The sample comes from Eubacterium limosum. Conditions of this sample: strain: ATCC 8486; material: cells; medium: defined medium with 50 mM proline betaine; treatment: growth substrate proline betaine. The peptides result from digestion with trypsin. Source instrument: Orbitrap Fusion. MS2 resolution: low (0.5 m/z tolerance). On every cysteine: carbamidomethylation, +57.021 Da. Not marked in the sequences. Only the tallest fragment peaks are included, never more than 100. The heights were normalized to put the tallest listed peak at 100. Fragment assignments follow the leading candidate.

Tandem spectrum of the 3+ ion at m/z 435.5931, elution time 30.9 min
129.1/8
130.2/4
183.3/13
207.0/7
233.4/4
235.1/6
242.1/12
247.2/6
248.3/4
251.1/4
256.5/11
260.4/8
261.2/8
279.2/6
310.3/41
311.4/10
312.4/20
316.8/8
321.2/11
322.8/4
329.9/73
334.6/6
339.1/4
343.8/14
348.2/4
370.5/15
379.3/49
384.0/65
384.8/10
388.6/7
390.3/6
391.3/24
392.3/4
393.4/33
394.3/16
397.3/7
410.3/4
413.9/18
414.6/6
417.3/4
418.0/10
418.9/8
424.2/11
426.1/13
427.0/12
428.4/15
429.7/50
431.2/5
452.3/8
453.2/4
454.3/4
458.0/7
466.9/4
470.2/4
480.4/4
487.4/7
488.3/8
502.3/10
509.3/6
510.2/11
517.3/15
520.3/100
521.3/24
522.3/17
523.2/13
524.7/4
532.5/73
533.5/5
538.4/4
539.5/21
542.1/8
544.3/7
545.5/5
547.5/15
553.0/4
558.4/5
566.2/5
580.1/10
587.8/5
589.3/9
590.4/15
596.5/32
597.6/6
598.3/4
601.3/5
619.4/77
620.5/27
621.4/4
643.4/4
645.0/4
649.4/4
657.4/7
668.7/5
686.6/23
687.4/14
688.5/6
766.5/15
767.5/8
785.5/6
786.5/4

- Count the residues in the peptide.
  Residues: 11.

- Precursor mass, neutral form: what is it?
  1303.757 Da, which is the difference m/z − 1.00728 multiplied by 3.

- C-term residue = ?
  Lysine, symbol K.

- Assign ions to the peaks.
  129.1: y1-H2O, 310.3: y5 2+, 343.8: b6 2+, 384.0: y6 2+, 391.3: y3, 392.3: y3 M+1, 393.4: b7 2+, 429.7: p-H2O 3+, 502.3: y4-H2O, 520.3: y4, 521.3: y4 M+1, 532.5: y9 2+, 539.5: b5, 580.1: b10 2+, 596.5: y10 2+, 619.4: y5, 620.5: y5 M+1, 686.6: b6, 766.5: y6, 767.5: y6 M+1, 785.5: b7, 786.5: b7 M+1

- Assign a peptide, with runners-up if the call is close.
  #1 LKPISFVEMIK, 99%

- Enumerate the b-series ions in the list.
  b5, b6, b7 and b10.

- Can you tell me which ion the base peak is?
  The identity of the m/z 520.3 peak is y4: the last 4 residues (EMIK), charge 1+.

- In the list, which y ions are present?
  y3, y4, y5, y6, y9 and y10.